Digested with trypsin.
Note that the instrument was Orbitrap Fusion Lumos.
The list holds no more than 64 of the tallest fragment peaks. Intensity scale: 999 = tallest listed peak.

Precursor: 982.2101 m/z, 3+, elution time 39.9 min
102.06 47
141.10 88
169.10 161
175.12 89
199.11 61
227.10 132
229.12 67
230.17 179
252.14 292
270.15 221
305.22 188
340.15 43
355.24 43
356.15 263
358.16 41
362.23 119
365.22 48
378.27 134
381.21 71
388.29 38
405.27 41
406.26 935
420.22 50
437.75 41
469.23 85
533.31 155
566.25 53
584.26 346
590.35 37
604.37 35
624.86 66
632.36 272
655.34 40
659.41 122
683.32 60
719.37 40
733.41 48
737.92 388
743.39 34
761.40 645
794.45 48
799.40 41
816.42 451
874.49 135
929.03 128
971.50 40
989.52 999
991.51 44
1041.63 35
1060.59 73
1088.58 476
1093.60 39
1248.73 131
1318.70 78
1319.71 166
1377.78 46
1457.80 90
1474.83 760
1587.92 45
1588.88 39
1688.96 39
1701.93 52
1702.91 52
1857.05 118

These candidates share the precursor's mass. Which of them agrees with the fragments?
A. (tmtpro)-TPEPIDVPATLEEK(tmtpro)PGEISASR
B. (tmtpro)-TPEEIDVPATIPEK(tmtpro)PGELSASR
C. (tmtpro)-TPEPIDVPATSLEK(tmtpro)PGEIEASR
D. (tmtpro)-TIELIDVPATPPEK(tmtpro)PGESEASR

Choose B, (tmtpro)-TPEEIDVPATIPEK(tmtpro)PGELSASR. Matched b and y ions per candidate: 10 for A, 21 for B, 3 for C and 2 for D.

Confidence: near certain, 99%
Peak assignments:
175.12,y1+
420.22,y4+
533.31,y5+
719.37,y7+
816.42,y8+
1248.73,y9+
624.86,y9++
1377.78,y10+
1474.83,y11+
737.92,y11++
1587.92,y12+
794.45,y12++
1688.96,y13+
1857.05,y15+
929.03,y15++
406.26,b1+
632.36,b3+
761.40,b4+
874.49,b5+
989.52,b6+
1088.58,b7+
799.40,y8-NH3+
1457.80,y11-NH3+
743.39,b4-H2O+
971.50,b6-H2O+
378.27,a1+
604.37,a3+
733.41,a4+
1060.59,a7+
141.10,int. PA-CO
169.10,int. PA
199.11,int. PE-CO
227.10,int. PE
229.12,int. ID
252.14,int. PAT-H2O
270.15,int. PAT
340.15,int. EID-H2O
356.15,int. PEE
358.16,int. EID
469.23,int. PEEI
584.26,int. PEEID
659.41,int. PEK(tmtpro)
102.06,imm(E)
305.22,intact tag